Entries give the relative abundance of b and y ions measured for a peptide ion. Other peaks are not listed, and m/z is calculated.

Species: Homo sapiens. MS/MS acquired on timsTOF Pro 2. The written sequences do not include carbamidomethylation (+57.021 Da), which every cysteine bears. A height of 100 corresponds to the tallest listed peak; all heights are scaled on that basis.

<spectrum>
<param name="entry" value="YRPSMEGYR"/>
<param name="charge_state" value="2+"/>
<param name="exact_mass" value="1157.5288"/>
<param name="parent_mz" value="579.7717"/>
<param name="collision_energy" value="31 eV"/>
<mass>320.172 395.204 524.246 821.361 839.372 984.424</mass>
<rel>76 100 67 91 62 43</rel>
<label>"b2" "y3" "y4" "b7" "y7" "b8"</label>
</spectrum>

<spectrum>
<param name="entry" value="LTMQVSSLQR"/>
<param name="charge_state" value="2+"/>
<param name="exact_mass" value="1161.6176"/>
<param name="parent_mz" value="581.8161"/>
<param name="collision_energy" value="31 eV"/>
<mass>215.139 303.178 503.294 573.307 590.326 689.394 747.371 817.453 948.493 1049.541</mass>
<rel>79 100 49 43 89 67 49 26 79 31</rel>
<label>"b2" "y2" "y4" "b5" "y5" "y6" "b7" "y7" "y8" "y9"</label>
</spectrum>

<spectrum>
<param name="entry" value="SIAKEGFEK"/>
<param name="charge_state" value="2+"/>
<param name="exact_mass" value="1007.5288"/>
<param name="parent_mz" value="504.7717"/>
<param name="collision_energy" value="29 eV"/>
<mass>480.245 529.298 609.288 733.388 737.383 808.420 862.430</mass>
<rel>64 69 100 84 88 78 83</rel>
<label>"y4" "b5" "y5" "b7" "y6" "y7" "b8"</label>
</spectrum>

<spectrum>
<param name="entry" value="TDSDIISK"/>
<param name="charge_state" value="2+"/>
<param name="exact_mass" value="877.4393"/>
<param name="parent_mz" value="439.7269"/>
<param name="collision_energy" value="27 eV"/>
<mass>347.229 460.313 532.225 575.340 662.372 732.341 777.399</mass>
<rel>79 67 49 77 100 60 73</rel>
<label>"y3" "y4" "b5" "y5" "y6" "b7" "y7"</label>
</spectrum>

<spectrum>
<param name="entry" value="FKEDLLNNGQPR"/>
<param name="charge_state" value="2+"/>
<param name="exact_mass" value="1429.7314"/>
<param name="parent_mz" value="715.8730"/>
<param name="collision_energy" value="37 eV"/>
<mass>520.240 571.295 633.324 685.338 746.408 798.422 911.506 1026.533 1155.575</mass>
<rel>100 61 79 68 56 96 86 10 81</rel>
<label>"b4" "y5" "b5" "y6" "b6" "y7" "y8" "y9" "y10"</label>
</spectrum>

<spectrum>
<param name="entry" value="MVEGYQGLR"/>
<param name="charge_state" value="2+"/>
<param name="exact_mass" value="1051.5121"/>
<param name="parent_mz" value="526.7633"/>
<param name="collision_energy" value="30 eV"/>
<mass>345.224 473.283 636.346 693.368 822.410 921.479</mass>
<rel>48 24 39 48 100 19</rel>
<label>"y3" "y4" "y5" "y6" "y7" "y8"</label>
</spectrum>

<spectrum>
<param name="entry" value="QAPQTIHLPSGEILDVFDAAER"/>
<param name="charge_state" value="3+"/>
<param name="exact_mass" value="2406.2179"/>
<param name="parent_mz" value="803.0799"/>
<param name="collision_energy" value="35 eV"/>
<mass>375.199 446.236 518.259 561.263 565.801 574.801 630.323 639.322 686.865 708.331 743.407 759.875 800.920 807.400 816.417 850.454 889.489 922.427 981.502 992.013 1035.510 1073.574 1104.568 1148.595 1259.638 1518.743</mass>
<rel>58 37 65 59 75 45 75 49 99 85 100 32 45 43 73 57 42 42 56 43 46 29 81 32 43 57</rel>
<label>"y3" "y4" "y9++" "y5" "b11++" "y10++" "b12++" "y11++" "b13++" "y6" "b14++" "y14++" "b15++" "y7" "y15++" "b16++" "b8" "y8" "b18++" "y18++" "y9" "b10" "y20++" "y10" "b12" "y14"</label>
</spectrum>

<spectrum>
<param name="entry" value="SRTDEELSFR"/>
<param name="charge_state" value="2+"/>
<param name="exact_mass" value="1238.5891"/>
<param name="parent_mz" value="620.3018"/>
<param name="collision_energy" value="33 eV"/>
<mass>718.300 780.389 895.416 918.416 996.463</mass>
<rel>55 39 66 45 100</rel>
<label>"b6" "y6" "y7" "b8" "y8"</label>
</spectrum>